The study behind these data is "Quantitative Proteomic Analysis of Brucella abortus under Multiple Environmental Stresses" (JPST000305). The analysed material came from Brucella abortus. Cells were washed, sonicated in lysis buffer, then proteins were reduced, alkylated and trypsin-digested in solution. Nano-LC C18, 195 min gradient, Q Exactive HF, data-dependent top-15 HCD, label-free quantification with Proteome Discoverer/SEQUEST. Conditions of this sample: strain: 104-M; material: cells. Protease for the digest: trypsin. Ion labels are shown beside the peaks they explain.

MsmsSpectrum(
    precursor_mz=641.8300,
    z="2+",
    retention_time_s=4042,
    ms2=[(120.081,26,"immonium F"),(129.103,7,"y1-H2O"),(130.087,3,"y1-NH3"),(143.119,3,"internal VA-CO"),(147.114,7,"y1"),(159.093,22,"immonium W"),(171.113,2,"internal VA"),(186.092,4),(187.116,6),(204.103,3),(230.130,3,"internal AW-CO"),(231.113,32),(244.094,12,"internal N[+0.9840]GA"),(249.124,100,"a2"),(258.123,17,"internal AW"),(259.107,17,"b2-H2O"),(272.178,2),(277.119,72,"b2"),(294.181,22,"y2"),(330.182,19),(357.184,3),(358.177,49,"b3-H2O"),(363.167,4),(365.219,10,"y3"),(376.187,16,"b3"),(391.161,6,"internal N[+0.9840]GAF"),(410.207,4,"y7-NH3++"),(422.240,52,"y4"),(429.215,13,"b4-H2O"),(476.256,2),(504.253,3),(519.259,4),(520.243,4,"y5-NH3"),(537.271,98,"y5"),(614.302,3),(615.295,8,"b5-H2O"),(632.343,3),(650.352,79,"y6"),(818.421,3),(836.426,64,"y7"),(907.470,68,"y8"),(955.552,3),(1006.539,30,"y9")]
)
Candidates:
#1 EFVAWLN[+0.9840]GAFK - confident, 99%
Modifications: deamidation on N7
Elemental formula: C63H87N13O16
Monoisotopic mass: 1281.6394 Da
Source protein: Large ribosomal subunit protein uL10 (rplJ, P41107)
Residues: 8-18
Protein's organism: Brucella abortus
Residues whose order the peaks leave open: E1-F2